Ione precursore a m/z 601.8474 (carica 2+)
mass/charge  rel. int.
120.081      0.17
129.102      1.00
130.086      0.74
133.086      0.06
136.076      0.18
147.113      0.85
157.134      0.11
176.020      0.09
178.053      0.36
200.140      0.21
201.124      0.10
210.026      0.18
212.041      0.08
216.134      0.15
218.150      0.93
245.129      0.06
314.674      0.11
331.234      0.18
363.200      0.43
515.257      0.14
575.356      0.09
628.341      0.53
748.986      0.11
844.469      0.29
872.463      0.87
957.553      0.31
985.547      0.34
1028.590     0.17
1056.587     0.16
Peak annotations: 147.113 -> y1, 218.150 -> y2, 331.234 -> y3, 575.356 -> y5, 515.257 -> b4, 628.341 -> b5, 314.674 -> b5++, 363.200 -> b6++, 872.463 -> b7, 985.547 -> b8, 1056.587 -> b9, 129.102 -> y1-H2O, 130.086 -> y1-NH3, 200.140 -> y2-H2O, 201.124 -> y2-NH3, 216.134 -> a2, 844.469 -> a7, 957.553 -> a8, 1028.590 -> a9, 245.129 -> int. PF, 120.081 -> immonium F
Call: [Carbamidomethyl]-SVRDLPFLAK - 0.65
Neutral mass: 1201.680 Da

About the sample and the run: Sample origin: Macrostomum lignano. Sample conditions: strain: DV1; material: adhesive footprints. Digestion enzyme: trypsin. Which instrument and fragmentation? Q Exactive and HCD.